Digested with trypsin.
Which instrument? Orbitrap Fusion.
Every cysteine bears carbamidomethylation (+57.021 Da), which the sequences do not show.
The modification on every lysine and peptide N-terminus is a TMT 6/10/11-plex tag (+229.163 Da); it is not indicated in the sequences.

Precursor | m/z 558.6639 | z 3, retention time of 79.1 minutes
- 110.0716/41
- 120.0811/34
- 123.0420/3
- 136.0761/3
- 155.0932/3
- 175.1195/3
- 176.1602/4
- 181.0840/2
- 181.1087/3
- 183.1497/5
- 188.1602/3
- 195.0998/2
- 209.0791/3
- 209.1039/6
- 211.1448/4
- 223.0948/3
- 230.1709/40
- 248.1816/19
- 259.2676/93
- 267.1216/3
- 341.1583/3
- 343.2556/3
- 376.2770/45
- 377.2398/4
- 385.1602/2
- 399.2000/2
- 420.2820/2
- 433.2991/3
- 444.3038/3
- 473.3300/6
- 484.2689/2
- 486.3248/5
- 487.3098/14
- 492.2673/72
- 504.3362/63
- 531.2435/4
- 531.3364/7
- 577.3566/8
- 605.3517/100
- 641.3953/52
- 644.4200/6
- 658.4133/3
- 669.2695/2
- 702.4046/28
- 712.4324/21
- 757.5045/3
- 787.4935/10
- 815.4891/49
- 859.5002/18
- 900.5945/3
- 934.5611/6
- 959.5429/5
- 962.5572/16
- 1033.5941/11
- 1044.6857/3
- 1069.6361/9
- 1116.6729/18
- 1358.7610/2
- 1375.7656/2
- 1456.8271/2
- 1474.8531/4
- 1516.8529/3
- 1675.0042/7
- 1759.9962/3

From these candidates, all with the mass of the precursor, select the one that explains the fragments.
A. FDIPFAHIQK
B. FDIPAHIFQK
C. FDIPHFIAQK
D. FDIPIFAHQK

Answer: D
Tally of matched b and y ions: 7 for A, 7 for B, 7 for C and 13 for D.

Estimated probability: 0.99
Annotation: 110.0716: H immonium | 120.0811: F immonium | 181.1087: int. AH-CO | 183.1497: int. IP-CO | 209.1039: int. AH | 211.1448: int. IP | 230.1709: whole tag | 376.2770: y1 | 377.2398: b1 | 486.3248: y2-H2O | 487.3098: y2-NH3 | 492.2673: b2 | 504.3362: y2 | 577.3566: a3 | 605.3517: b3 | 641.3953: y3 | 702.4046: b4 | 712.4324: y4 | 787.4935: a5 | 815.4891: b5 | 859.5002: y5 | 934.5611: a6 | 962.5572: b6 | 1033.5941: b7 | 1069.6361: y7